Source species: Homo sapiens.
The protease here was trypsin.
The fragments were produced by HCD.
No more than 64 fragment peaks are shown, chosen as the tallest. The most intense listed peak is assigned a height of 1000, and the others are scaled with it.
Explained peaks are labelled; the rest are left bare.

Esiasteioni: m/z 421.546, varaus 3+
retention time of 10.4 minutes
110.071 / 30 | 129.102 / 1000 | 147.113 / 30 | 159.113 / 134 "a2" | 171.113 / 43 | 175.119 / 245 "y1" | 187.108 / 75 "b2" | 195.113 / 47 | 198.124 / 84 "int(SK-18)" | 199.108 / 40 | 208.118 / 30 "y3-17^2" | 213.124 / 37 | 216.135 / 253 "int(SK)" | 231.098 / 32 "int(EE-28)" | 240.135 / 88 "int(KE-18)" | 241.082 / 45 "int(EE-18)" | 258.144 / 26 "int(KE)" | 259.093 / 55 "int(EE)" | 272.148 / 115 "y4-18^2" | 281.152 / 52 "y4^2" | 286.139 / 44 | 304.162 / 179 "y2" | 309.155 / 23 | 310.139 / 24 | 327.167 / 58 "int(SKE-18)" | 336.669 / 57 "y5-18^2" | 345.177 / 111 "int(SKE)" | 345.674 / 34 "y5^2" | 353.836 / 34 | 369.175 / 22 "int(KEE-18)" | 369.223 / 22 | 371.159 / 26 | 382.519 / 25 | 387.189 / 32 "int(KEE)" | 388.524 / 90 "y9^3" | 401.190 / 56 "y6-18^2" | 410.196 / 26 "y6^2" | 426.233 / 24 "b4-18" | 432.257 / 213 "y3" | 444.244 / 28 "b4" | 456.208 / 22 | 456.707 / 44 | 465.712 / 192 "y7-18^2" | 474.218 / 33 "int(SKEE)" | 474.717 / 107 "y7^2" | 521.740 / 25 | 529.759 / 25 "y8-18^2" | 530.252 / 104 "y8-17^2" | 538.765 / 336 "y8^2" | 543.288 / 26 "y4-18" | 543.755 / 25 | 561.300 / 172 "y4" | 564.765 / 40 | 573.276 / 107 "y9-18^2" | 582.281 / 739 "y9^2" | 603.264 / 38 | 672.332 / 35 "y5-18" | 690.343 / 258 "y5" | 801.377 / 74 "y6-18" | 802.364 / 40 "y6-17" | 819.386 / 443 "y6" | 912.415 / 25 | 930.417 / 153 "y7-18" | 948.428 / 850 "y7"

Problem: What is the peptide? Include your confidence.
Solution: VSKEEEEKER
Estimated confidence: 99%